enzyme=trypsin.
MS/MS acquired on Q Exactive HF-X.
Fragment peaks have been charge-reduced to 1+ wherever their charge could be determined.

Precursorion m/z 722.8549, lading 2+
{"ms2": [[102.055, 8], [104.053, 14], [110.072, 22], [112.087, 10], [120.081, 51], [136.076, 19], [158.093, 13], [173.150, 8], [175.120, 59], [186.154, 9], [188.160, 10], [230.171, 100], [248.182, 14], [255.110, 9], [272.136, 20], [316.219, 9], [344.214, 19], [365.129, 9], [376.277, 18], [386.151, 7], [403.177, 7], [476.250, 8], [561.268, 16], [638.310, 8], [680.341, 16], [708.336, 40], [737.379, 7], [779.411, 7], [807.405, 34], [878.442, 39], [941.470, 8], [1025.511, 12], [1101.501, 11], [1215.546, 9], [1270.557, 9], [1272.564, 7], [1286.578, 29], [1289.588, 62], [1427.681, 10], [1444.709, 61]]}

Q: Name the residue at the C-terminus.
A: Arginine, written R.

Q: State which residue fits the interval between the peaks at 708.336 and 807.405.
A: Taking the difference yields 99.069, in agreement with valine (V), residue mass 99.068.

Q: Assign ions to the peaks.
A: 175.120 [y1 +R], 638.310 [y5], 737.379 [y6 +V], 941.470 [y8 +GF], 1101.501 [y9 +C[Carbamidomethyl]], 344.214 [b1 +[TMT6plex]-N], 561.268 [b3 +C[Carbamidomethyl]G], 708.336 [b4 +F], 807.405 [b5 +V], 878.442 [b6 +A], 1025.511 [b7 +F], 158.093 [y1-17], 272.136 [y2-17], 403.177 [y3-17], 316.219 [a1], 476.250 [a2], 680.341 [a4], 779.411 [a5], 1444.709 [precursor], 365.129 [int(C[Carbamidomethyl]GF)], 104.053 [Imm-M], 112.087 [Imm-R-17], 120.081 [Imm-F], 230.171 [tag ion]

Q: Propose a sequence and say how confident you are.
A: [TMT6plex]-NC[Carbamidomethyl]GFVAFMNR, probability 99%

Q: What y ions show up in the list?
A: y1, y5, y6, y8 and y9.

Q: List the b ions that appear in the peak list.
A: b1, b3, b4, b5, b6 and b7.

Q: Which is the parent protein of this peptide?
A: U2 snRNP-associated SURP motif-containing protein (U2SURP, O15042), residues 319 to 328.

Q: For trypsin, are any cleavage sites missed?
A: No, none.